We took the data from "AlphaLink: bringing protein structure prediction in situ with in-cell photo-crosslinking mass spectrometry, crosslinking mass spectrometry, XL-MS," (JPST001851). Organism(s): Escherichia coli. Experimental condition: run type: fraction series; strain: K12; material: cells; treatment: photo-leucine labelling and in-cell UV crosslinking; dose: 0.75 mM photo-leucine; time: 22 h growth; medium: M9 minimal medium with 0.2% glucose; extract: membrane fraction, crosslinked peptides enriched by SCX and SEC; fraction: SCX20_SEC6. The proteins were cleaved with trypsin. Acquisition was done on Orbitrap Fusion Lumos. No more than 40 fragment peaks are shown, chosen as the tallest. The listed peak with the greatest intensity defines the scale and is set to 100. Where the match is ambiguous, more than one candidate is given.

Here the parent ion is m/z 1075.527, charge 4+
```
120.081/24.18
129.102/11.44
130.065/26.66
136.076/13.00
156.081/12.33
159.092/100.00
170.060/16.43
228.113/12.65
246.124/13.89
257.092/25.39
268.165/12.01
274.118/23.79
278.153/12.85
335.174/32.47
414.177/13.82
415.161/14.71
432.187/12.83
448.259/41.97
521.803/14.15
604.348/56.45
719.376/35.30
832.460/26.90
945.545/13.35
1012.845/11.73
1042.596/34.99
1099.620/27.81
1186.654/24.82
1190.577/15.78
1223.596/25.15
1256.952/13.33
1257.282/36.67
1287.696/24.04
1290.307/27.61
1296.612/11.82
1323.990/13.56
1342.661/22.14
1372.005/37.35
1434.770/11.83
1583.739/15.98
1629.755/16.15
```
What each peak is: y2+ +MK (278.153), y3+ +G (335.174), y4+ +L (448.259), y6+ +GV (604.348), y7+ +D (719.376), y8+ +I (832.460), y9+ +L (945.545), y10+ +P (1042.596), y10++ (521.803), y11+ +G (1099.620), y12+ +S (1186.654), y13+ +T (1287.696), y14+ +F (1434.770), y34+++ (1256.952), y37+++ +GTV (1342.661), b2+ +WS (274.118), b4+ +GT (432.187), y1-H2O+ (129.102), b4-H2O+ (414.177), a2+ (246.124), int(GPL) (268.165), immonium F (120.081), immonium Y (136.076), immonium W (159.092), y34+++ isotope (1257.282)
Best match: WSGTVTVDTTIQEHRDRGDTYNGQFFTSGPLIDGVLGMK (confidence 0.90)
Modifications: none | Molecular formula: C188H288N52O62S | Calculated monoisotopic mass: 4298.0702 Da | Protein match: Colicin I receptor (cirA, P17315) | Residues: 164-202 | Taxon: Escherichia coli | Residues the ladder does not order: W1-S2, G3-T4, T6-F25, G34-V35, M38-K39